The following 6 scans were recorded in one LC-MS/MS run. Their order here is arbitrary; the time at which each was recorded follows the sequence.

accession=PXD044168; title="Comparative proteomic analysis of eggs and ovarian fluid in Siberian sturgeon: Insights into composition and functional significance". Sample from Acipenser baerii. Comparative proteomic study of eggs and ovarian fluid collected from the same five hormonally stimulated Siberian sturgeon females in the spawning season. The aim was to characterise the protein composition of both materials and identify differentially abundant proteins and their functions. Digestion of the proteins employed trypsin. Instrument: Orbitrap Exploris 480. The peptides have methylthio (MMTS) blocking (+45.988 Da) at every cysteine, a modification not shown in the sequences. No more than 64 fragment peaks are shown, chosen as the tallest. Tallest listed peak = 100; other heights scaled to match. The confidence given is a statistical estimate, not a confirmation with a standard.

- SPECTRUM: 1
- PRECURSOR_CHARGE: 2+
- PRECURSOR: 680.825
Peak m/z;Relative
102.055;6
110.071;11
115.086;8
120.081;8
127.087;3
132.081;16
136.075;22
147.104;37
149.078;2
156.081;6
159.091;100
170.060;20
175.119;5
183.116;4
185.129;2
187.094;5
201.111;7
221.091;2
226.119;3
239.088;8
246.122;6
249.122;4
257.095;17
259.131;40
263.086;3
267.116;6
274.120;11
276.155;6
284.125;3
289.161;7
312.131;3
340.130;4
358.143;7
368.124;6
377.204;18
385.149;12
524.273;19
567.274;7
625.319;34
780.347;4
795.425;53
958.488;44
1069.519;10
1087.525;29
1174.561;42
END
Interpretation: WSEYGLTFTEK
Confidence in the match: near certain, 99%
Assignments: immonium E at 102.055, immonium F at 120.081, immonium Y at 136.075, immonium W at 159.091, internal YG at 221.091, a(2) at 246.122, internal TF at 249.122, y(2)-NH3 at 259.131, b(2) at 274.120, y(2) at 276.155, y(3) at 377.204, b(3)-H2O at 385.149, y(4) at 524.273, y(5) at 625.319, y(7) at 795.425, y(8) at 958.488, y(9)-H2O at 1069.519, y(9) at 1087.525, y(10) at 1174.561
Recorded at 54.6 min

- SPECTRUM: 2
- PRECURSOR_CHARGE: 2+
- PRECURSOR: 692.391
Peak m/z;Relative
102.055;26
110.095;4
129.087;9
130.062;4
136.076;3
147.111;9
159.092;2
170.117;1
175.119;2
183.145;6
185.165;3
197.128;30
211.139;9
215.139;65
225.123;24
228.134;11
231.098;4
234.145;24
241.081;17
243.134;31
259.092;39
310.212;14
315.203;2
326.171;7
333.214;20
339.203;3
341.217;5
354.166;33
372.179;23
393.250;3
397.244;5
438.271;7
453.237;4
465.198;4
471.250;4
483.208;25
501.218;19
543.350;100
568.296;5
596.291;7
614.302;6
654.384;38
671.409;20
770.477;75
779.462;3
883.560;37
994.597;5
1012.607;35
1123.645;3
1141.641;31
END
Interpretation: ELEEIVQPIVSK
Confidence in the match: near certain, 99%
Assignments: a(1) at 102.055, y(1) at 147.111, a(2) at 215.139, b(2)-H2O at 225.123, internal VQ at 228.134, internal EE-CO at 231.098, y(2) at 234.145, internal EE-H2O at 241.081, b(2) at 243.134, internal EE at 259.092, internal PIV at 310.212, y(3)-H2O at 315.203, y(3) at 333.214, internal QPI at 339.203, internal IVQ at 341.217, b(3)-H2O at 354.166, b(3) at 372.179, internal PIVS at 397.244, internal IVQP at 438.271, b(4)-H2O at 483.208, b(4) at 501.218, y(5) at 543.350, b(5)-H2O at 596.291, b(5) at 614.302, y(6)-NH3 at 654.384, y(6) at 671.409, y(7) at 770.477, y(8) at 883.560, y(9)-H2O at 994.597, y(9) at 1012.607, y(10)-H2O at 1123.645, y(10) at 1141.641
Recorded at 49.6 min

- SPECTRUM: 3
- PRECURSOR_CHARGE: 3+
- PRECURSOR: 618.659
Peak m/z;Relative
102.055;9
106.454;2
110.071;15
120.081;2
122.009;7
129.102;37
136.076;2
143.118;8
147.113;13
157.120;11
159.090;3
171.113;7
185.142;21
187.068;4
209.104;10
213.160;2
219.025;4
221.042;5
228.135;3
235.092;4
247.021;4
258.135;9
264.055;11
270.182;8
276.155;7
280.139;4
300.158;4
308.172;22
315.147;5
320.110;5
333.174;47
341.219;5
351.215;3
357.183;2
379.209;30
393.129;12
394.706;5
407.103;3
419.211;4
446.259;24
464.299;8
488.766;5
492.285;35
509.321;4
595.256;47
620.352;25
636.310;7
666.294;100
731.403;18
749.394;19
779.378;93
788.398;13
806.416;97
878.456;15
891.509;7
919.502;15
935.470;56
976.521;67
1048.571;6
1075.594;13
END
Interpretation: VAHALQEGLGVIACIGEK
Confidence in the match: near certain, 99%
Assignments: immonium E at 102.055, immonium H at 110.071, y(1)-H2O at 129.102, a(2) at 143.118, y(1) at 147.113, b(2) at 171.113, internal AH at 209.104, internal VI at 213.160, internal AC at 221.042, internal GLG at 228.135, internal LGV at 270.182, y(2) at 276.155, internal AHA at 280.139, internal EGL at 300.158, b(3) at 308.172, internal CIG at 320.110, y(3) at 333.174, internal GVIA at 341.219, a(4) at 351.215, b(4) at 379.209, b(8)-H2O(2+) at 394.706, y(4) at 446.259, b(10)(2+) at 488.766, y(5) at 595.256, b(6) at 620.352, y(6) at 666.294, b(7) at 749.394, y(7) at 779.378, b(8)-H2O at 788.398, b(8) at 806.416, y(8) at 878.456, a(9) at 891.509, b(9) at 919.502, y(9) at 935.470, b(10) at 976.521, b(11) at 1075.594
Recorded at 69.2 min

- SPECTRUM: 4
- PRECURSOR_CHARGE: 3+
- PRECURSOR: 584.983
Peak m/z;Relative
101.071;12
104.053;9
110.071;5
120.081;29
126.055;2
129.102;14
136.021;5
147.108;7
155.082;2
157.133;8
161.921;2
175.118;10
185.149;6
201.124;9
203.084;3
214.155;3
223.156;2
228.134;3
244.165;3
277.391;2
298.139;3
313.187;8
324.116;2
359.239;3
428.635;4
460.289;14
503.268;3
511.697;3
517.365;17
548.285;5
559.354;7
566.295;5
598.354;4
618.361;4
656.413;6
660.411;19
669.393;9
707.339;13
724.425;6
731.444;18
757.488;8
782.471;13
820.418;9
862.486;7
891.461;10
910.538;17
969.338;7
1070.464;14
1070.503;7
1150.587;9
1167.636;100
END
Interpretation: KYSAQEIAMATVTALR
Confidence in the match: near certain, 99%
Assignments: immonium Q at 101.071, immonium M at 104.053, y(1) at 175.118, y(3) at 359.239, y(4) at 460.289, y(5) at 559.354, y(6) at 660.411, b(6) at 707.339, y(7) at 731.444, b(7) at 820.418, y(8) at 862.486, b(8) at 891.461
Recorded at 62.3 min

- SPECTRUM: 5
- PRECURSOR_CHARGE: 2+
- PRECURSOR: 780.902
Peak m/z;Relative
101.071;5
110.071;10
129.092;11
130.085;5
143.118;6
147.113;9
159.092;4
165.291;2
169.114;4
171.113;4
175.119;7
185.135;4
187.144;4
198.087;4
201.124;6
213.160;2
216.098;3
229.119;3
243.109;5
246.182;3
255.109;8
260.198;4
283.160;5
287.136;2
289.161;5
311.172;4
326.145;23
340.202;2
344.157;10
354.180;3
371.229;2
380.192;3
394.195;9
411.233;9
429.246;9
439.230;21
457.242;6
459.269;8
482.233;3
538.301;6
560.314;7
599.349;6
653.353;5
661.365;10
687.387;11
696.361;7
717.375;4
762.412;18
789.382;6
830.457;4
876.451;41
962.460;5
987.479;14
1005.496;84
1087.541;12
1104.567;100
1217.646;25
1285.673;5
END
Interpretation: AGGGTIVENTTTGINR
Confidence in the match: near certain, 99%
Assignments: a(2) at 101.071, internal GI-CO at 143.118, internal GI at 171.113, y(1) at 175.119, internal NT-H2O at 198.087, internal VE-CO at 201.124, internal IV at 213.160, internal NT at 216.098, internal VE at 229.119, b(4) at 243.109, y(2) at 289.161, b(5)-H2O at 326.145, b(5) at 344.157, internal GTIV at 371.229, a(6) at 429.246, b(6)-H2O at 439.230, b(6) at 457.242, y(4) at 459.269, b(7)-H2O at 538.301, y(5) at 560.314, y(6) at 661.365, y(7) at 762.412, y(8) at 876.451, y(9)-H2O at 987.479, y(9) at 1005.496, y(10)-NH3 at 1087.541, y(10) at 1104.567, y(11) at 1217.646
Recorded at 24.5 min

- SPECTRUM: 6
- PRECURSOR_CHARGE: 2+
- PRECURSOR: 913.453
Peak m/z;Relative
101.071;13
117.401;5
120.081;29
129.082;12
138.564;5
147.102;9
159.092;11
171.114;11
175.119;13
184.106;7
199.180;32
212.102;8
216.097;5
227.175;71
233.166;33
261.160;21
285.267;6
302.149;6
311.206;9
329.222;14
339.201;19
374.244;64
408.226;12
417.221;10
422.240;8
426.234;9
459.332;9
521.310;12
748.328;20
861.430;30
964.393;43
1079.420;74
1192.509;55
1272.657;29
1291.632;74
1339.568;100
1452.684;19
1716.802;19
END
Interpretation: ILFIFIDSESEDNQR
Confidence in the match: near certain, 99%
Assignments: immonium Q at 101.071, immonium F at 120.081, y(1) at 175.119, a(2) at 199.180, b(2) at 227.175, internal LF-CO at 233.166, internal LF at 261.160, b(3) at 374.244, internal FIF at 408.226, y(3) at 417.221, internal LFIF at 521.310, y(6) at 748.328, y(8) at 964.393, y(9) at 1079.420, y(10) at 1192.509, y(11) at 1339.568, y(12) at 1452.684
Recorded at 82.1 min